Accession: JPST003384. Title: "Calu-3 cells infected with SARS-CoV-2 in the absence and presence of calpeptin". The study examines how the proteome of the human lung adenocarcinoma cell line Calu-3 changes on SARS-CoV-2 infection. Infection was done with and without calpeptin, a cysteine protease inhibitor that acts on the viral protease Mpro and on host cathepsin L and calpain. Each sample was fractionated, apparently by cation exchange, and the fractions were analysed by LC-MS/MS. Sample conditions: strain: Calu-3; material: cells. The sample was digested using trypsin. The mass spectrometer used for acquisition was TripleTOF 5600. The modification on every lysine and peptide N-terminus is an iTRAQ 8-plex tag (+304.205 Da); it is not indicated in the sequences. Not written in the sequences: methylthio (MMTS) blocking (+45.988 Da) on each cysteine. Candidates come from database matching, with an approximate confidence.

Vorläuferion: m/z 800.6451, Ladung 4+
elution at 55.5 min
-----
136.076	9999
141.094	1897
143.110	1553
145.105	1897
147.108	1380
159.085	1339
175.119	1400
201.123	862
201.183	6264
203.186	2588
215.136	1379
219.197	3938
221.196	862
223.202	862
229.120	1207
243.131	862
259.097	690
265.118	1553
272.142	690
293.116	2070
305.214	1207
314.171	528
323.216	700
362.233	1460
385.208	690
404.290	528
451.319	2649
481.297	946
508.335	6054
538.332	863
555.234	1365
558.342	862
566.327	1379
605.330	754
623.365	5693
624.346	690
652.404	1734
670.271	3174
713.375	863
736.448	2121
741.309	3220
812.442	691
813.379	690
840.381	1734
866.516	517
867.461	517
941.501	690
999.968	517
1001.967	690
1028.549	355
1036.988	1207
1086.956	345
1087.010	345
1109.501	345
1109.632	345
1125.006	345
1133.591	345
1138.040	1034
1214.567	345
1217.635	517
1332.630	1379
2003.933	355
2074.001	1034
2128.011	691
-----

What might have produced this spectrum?
GFGFVEFEDPRDADDAVYELDGK (0.99)

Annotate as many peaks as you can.
136.08  imm Y
305.21  whole tag
362.23  b1
451.32  y1
508.34  y2
538.33  a3
566.33  b3
623.37  y3
736.45  y4
941.50  b6
1028.55  y6
1036.99  b16 2+
1109.63  y7-H2O
1217.64  b8
1332.63  b9

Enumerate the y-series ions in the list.
y1, y2, y3, y4 and y6.

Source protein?
Serine/arginine-rich splicing factor 5 (SRSF5, Q13243), residues 38 to 60.

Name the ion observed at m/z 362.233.
What appears at m/z 362.233 is b1, namely the first residue (G), charge 1+.